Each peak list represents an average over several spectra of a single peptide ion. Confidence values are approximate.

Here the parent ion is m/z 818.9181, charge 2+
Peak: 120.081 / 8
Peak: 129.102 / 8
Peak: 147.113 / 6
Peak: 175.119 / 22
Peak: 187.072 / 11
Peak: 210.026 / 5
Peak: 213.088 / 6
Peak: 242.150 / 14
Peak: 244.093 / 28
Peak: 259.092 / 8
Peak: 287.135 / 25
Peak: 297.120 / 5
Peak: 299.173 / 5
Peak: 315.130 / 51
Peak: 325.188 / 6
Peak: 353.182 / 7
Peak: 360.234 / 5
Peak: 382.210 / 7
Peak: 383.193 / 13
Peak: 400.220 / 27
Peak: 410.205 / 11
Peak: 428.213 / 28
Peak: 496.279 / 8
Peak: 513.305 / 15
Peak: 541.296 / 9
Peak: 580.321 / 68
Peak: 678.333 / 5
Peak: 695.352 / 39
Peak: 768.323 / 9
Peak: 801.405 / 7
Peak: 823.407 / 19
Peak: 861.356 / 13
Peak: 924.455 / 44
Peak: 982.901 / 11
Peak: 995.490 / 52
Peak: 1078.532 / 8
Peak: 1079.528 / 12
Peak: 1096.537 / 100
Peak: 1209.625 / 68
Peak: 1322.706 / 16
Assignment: GEGAILTATQN(deam)GYGKR (0.99)
Modifications: deamidation on N11; Elemental formula: C69H113N21O25; Theoretical neutral mass: 1635.8216 Da; Intensity explained: 82%; Order not shown by the fragments: G1-E2, G12-Y13, G14-K15
Identified fragments:
y10: 1096.537
y11: 1209.625
y5: 580.321
y9: 995.490
b4: 315.130
y8: 924.455
y6: 695.352
b3: 244.093
b5: 428.213
a5: 400.220
a4: 287.135
y1: 175.119
y7: 823.407
y12: 1322.706
a6: 513.305
int(GAI): 242.150
b2: 187.072
b5-H2O: 410.205
b6: 541.296
y10-H2O: 1078.532
y3: 360.234
b4-H2O: 297.120

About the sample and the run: Source organism: Escherichia coli. Fragmentation technique: HCD.